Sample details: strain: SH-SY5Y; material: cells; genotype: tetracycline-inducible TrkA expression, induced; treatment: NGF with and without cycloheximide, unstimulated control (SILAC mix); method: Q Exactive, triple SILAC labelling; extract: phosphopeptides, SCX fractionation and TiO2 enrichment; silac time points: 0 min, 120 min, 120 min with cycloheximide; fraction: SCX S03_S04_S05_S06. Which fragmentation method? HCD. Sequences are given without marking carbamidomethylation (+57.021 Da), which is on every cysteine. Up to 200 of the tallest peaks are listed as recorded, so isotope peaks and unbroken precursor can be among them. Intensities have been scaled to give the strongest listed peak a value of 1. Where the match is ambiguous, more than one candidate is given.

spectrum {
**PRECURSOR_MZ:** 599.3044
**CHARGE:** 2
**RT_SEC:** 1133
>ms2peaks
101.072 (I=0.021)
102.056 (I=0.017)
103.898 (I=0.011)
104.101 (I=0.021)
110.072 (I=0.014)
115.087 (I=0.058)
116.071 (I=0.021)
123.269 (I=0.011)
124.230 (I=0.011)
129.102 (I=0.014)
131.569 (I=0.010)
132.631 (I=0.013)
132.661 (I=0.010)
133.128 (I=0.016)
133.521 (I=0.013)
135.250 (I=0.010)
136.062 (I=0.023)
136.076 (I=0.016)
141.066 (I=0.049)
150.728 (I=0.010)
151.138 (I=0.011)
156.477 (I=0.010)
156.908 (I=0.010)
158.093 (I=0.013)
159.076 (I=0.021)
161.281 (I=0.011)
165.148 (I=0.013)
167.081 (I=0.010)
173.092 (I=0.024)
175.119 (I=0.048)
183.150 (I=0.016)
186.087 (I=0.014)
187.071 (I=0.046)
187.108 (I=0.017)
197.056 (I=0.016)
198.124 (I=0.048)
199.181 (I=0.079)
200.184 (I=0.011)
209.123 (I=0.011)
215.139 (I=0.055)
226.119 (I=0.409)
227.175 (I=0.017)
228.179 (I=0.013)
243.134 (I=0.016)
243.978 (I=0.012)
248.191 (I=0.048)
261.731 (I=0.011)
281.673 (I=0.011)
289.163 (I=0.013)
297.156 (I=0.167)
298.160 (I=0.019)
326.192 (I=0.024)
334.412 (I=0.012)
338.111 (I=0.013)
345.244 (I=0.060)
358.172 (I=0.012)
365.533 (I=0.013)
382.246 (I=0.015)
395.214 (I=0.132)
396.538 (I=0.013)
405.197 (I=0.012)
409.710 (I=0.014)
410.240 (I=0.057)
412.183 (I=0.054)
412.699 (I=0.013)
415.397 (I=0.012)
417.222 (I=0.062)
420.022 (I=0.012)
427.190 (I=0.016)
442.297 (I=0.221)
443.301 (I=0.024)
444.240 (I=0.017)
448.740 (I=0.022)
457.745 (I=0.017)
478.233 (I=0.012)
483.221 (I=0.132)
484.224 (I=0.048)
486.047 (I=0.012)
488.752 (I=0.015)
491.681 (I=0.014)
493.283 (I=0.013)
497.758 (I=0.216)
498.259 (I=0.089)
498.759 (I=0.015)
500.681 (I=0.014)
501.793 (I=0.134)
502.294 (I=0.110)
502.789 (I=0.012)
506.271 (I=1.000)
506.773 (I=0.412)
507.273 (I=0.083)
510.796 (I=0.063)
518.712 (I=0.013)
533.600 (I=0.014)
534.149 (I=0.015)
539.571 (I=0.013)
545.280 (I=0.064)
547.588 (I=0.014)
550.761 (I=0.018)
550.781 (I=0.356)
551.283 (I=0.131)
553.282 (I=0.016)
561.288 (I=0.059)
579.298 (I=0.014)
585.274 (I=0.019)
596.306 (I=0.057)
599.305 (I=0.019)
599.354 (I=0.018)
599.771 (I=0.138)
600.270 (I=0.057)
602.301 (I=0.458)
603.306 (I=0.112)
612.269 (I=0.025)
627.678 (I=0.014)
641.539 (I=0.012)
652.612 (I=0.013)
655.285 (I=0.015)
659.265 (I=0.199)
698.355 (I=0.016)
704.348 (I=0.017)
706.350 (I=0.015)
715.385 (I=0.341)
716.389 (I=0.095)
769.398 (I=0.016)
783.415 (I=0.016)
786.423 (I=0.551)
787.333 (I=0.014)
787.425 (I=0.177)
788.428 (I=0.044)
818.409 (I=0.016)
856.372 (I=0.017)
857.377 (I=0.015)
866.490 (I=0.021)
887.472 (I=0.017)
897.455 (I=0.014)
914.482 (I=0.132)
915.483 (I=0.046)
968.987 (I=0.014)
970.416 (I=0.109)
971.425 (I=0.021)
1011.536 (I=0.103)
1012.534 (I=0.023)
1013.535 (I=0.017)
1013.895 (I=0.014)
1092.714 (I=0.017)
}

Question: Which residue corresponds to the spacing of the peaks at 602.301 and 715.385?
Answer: Subtraction gives 113.084, which matches the residue mass of leucine or isoleucine (L/I) (113.084).

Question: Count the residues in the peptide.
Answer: A total of 11 residues.

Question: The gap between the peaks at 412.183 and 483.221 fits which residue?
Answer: The gap is 71.038, which matches alanine (A), residue mass 71.037.

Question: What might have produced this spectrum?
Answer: ADPQALGQQNR
P(correct): 99%
Not ruled out: none

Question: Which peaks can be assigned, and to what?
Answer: 101.072 [Q immonium] | 158.093 [y1-NH3] | 159.076 [a2] | 175.119 [y1] | 186.087 [int(GQ)] | 187.071 [b2] | 198.124 [int(PQ-CO)] | 226.119 [int(PQ)] | 289.163 [y2] | 297.156 [int(PQA)] | 298.160 [int(PQA) isotope] | 410.240 [int(PQAL)] | 412.183 [b4] | 417.222 [y3] | 457.745 [y8++] | 483.221 [b5] | 484.224 [b5 isotope] | 497.758 [y9-NH3++] | 498.259 [y9-NH3++ isotope] | 498.759 [y9-NH3++ 2nd isotope] | 506.271 [y9++] | 506.773 [y9++ isotope] | 507.273 [y9++ 2nd isotope] | 545.280 [y4] | 585.274 [y5-NH3] | 596.306 [b6] | 599.305 [p++] | 602.301 [y5] | 603.306 [y5 isotope] | 698.355 [y6-NH3] | 715.385 [y6] | 716.389 [y6 isotope] | 769.398 [y7-NH3] | 786.423 [y7] | 787.425 [y7 isotope] | 788.428 [y7 2nd isotope] | 897.455 [y8-NH3] | 914.482 [y8] | 915.483 [y8 isotope] | 1011.536 [y9] | 1012.534 [y9 isotope] | 1013.535 [y9 2nd isotope]

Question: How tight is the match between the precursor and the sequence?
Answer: Expected m/z 599.3022; deviation +3.7 ppm.